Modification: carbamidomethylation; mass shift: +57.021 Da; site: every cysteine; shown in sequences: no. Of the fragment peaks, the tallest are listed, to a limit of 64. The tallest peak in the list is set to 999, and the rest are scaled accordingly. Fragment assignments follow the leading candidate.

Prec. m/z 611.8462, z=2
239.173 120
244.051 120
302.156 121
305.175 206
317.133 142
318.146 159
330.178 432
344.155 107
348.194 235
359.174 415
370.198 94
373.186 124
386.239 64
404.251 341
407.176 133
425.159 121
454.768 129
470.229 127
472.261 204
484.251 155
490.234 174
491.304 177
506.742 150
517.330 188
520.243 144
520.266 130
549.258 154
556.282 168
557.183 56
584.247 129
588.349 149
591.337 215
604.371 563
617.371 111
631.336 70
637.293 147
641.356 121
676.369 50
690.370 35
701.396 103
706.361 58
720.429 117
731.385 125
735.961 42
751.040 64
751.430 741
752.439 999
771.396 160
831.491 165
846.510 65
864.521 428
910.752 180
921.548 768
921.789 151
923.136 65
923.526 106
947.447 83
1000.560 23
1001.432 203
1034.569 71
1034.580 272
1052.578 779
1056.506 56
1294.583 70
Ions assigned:
- y4, 404.251
- y5 +L, 517.330
- y6 +S, 604.371
- y7 +F, 751.430
- y8 +I, 864.521
- y9 +G, 921.548
- y10 +M, 1052.578
- b3 +AVM, 302.156
- b4 +G, 359.174
- b5 +I, 472.261
- b7 +FS, 706.361
- y4-H2O, 386.239
- y8-H2O, 846.510
- y10-H2O, 1034.569
- IFS internal, 348.194
Interpretation: AVMGIFSLVTGK
Est. probability: 99%
Modifications: none | Formula: C56H95N13O15S | Mass error: -1.0 ppm | Intensity explained: 41% | Bond coverage: 7 of 11 | Protein match: Glutamine-dependent NAD(+) synthetase (NADSYN1, Q6IA69) | Location: 453-464 | Taxon: Homo sapiens | Neutral mass: 1221.678 Da

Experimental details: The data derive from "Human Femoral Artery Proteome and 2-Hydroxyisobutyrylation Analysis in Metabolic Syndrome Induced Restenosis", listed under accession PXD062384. The sample under study is from Homo sapiens. For digestion, trypsin was used. Mass spectrometer: timsTOF Pro. Peaks come from MaxQuant's processed lists, in which most multiply charged fragments are given as 1+.